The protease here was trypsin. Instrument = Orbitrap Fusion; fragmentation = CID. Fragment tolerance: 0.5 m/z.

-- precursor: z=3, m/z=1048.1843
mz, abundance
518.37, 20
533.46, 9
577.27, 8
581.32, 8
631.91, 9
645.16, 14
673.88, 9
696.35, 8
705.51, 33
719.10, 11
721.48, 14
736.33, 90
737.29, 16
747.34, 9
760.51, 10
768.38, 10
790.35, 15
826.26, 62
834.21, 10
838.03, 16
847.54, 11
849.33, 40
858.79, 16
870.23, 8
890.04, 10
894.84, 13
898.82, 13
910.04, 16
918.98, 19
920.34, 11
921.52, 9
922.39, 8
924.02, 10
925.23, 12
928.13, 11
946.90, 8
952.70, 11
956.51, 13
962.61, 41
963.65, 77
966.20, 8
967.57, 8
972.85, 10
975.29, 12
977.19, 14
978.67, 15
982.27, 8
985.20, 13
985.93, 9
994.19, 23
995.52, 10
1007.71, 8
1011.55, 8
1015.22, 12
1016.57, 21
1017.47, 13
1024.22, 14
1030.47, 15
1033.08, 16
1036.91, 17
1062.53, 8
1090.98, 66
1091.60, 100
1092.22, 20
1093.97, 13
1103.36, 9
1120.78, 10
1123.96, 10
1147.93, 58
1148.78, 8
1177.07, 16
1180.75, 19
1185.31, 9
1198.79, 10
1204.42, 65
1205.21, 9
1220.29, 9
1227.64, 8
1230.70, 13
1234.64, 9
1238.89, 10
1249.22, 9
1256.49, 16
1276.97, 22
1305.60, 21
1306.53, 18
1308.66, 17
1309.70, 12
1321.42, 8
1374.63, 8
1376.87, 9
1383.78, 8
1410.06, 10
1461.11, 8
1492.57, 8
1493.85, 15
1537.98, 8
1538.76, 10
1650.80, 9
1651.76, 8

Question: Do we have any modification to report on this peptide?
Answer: Yes. Mods: a TMT 6/10/11-plex tag on the N-terminus.

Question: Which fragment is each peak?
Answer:
518.37  y4
736.33  y6
849.33  y7
962.61  y8
1492.57  y13
982.27  y17++
721.48  b4
1180.75  b8
1308.66  b9
705.51  b10++
1537.98  b11
826.26  b12++
1090.98  b17++
1147.93  b18++
1204.42  b19++
737.29  y6 isotope
1309.70  b9 isotope

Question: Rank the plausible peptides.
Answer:
* (+229.16)-YQAELSQMQTQISETNVILSMDNNR [high]

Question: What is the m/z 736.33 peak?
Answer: Ion y6 is the peak at m/z 736.33: the last 6 residues (SMDNNR), charge 1+.

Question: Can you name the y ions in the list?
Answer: y4, y6, y7, y8, y13 and y17.

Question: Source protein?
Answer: Keratin, type II cytoskeletal 1 (KRT1, P04264, Homo sapiens), residues 319 to 343.

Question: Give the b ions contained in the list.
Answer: b4, b8, b9, b10, b11, b12, b17, b18 and b19.